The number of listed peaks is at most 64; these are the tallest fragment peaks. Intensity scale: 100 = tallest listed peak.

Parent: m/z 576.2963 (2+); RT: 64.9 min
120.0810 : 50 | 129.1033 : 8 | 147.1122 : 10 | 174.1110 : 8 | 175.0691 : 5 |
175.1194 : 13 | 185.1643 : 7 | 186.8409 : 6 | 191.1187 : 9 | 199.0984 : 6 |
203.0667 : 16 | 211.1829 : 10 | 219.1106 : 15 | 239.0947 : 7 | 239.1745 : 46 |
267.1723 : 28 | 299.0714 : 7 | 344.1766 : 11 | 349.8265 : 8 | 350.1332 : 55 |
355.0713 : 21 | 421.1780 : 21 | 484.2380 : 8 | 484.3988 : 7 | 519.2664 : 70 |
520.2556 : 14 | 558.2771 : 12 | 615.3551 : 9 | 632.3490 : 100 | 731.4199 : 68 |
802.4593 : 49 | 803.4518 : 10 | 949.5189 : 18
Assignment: SDFAVIGTWR (99%)
Elemental formula: C53H78N14O15 | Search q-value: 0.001 | Precursor neutral mass: 1150.578 Da
Explained peaks: imm. F (120.08), a(2) (175.07), y(1) (175.12), FA-CO internal (191.12), b(2) (203.07), FA internal (219.11), y(2)-NH3 (344.18), b(3) (350.13), b(4) (421.18), y(4) (519.27), y(5) (632.35), y(6) (731.42), y(7) (802.46), y(8) (949.52)

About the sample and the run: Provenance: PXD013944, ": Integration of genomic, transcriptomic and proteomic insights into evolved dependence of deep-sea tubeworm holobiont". Experimental condition: organism: Paraescarpia echinospica with endosymbiont; material: trophosome; setting: deep-sea cold seep. Proteins were digested with trypsin. Acquired on LTQ Orbitrap.